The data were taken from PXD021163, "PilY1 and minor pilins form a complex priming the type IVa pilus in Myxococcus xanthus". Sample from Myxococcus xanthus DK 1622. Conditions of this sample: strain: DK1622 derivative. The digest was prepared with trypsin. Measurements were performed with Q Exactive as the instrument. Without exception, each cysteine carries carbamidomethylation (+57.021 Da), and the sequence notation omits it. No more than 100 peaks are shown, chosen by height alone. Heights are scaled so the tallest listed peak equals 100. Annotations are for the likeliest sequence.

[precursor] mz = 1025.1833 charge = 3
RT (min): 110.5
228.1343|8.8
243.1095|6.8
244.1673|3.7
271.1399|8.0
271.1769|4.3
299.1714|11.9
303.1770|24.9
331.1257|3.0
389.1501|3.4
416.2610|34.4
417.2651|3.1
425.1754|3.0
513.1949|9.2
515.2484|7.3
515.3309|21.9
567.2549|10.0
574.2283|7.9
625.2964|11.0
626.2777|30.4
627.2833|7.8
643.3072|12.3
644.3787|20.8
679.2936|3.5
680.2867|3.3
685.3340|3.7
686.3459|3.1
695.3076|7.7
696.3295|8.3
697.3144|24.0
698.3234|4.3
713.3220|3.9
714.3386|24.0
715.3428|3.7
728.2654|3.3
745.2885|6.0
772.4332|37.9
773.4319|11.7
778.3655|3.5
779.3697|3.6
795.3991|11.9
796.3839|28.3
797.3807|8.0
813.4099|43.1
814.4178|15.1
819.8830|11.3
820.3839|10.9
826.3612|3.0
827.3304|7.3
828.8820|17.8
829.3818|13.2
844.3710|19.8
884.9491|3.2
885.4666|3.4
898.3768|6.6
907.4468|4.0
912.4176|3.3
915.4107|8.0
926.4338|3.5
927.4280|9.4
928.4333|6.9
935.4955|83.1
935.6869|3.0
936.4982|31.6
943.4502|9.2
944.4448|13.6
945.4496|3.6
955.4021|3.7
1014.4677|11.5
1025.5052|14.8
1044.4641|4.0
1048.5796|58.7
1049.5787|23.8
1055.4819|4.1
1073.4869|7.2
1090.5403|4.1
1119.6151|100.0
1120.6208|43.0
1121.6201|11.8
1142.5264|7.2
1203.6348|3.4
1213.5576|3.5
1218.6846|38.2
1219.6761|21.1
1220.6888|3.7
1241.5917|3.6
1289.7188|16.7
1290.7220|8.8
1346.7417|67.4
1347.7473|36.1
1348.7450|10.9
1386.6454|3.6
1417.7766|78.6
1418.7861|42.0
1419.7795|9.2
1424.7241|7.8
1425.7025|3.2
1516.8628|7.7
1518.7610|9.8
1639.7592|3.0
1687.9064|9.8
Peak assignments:
303.1770	y2 +QR
416.2610	y3 +L
515.3309	y4 +V
644.3787	y5 +E
772.4332	y6 +Q
935.4955	y7 +Y
1048.5796	y8 +L
1119.6151	y9 +A
1218.6846	y10 +V
1289.7188	y11 +A
1346.7417	y12 +G
1417.7766	y13 +A
1516.8628	y14 +V
1687.9064	y16 +GN
643.3072	b6
714.3386	b7 +A
813.4099	b8 +V
944.4448	b9 +M
1073.4869	b10 +E
1386.6454	b13 +QNA
513.1949	b5-NH3
625.2964	b6-H2O
626.2777	b6-NH3
696.3295	b7-H2O
697.3144	b7-NH3
795.3991	b8-H2O
796.3839	b8-NH3
926.4338	b9-H2O
927.4280	b9-NH3
1055.4819	b10-H2O
1639.7592	b16-NH3
686.3459	a7
228.1343	int. NL
243.1095	int. QN
271.1399	int. GNV
299.1714	int. NLA
331.1257	int. SEN
389.1501	int. MEQ
417.2651	y3 isotope
627.2833	b6-NH3 isotope
698.3234	b7-NH3 isotope
715.3428	b7 isotope
773.4319	y6 isotope
797.3807	b8-NH3 isotope
814.4178	b8 isotope
928.4333	b9-NH3 isotope
936.4982	y7 isotope
945.4496	b9 isotope
1049.5787	y8 isotope
1120.6208	y9 isotope
1121.6201	y9 2nd isotope
1290.7220	y11 isotope
1347.7473	y12 isotope
1348.7450	y12 2nd isotope
1418.7861	y13 isotope
1419.7795	y13 2nd isotope
Candidate peptides:
  QASENLAVMEQNAGNVAGAVALYQEVLQR (99%)
Modified residues: none
Elemental formula: C130H213N39O45S
Calculated mass: 3072.5298 Da
Bond coverage: 19 of 28
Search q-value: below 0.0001
Organism: Myxococcus xanthus
Observed mass: 3072.528 Da